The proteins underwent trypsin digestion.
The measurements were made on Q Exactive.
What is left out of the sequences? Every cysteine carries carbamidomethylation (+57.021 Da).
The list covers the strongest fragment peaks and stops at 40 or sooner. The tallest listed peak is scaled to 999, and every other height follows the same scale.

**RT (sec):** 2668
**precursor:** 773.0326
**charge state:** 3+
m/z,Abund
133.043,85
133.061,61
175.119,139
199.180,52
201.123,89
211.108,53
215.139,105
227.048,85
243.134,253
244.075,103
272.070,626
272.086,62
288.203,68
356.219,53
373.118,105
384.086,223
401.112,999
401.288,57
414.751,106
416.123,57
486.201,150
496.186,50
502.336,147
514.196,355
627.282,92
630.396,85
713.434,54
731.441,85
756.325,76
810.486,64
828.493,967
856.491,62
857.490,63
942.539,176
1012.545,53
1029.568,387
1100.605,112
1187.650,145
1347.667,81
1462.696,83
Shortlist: {"CQ(-nh3)EILEVDCSASNPTQTLLR": "75%"}
Identified fragments: y1 (175.119); y2 (288.203); y3 (401.288); y4 (502.336); y5 (630.396); y6 (731.441); y7 (828.493); y7^2 (414.751); y8 (942.539); y9 (1029.568); y10 (1100.605); y12 (1347.667); y13 (1462.696); b2 (272.070); b3 (401.112); b4 (514.196); b5 (627.282); b6 (756.325); y6-H2O (713.434); y7-H2O (810.486); y9-NH3 (1012.545); b3-NH3 (384.086); b4-H2O (496.186); a1 (133.043); a2 (244.075); a3 (373.118); a4 (486.201); int. TL (215.139); int. EI (243.134); int. EIL (356.219)